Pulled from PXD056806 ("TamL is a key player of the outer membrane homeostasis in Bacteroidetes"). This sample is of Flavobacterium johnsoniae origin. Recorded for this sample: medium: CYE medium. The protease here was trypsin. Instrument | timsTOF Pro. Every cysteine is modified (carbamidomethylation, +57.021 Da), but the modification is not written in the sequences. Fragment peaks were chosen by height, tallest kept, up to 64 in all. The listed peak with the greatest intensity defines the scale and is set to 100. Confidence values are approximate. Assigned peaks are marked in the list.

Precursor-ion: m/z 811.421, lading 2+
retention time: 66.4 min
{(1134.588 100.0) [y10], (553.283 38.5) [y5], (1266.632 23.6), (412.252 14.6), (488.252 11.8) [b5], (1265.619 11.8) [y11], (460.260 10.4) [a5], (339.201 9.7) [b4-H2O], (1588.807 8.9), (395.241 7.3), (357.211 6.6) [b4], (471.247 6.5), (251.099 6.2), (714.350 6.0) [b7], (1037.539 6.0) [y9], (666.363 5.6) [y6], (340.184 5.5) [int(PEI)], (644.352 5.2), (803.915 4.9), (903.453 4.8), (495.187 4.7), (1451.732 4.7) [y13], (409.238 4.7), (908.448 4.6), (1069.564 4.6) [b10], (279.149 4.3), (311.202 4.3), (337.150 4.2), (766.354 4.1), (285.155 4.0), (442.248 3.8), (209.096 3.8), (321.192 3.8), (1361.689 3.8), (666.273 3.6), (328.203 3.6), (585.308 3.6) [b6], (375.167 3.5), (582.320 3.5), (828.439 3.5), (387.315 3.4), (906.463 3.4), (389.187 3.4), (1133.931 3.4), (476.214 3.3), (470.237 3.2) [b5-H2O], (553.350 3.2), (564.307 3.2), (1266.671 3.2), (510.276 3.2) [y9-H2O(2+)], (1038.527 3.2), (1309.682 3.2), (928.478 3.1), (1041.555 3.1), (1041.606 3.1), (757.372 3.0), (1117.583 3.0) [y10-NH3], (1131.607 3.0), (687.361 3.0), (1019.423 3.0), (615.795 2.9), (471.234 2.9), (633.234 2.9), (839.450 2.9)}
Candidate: GISVMPEIEIPGHSR
ID confidence: very high
Other candidates: none
Formula: C70H116N20O22S | Cleavages seen: 7 of 14 | Observed mass: 1620.827 Da | Order taken from the database: G1-I2, S3-V4, I8-E9, P11-R15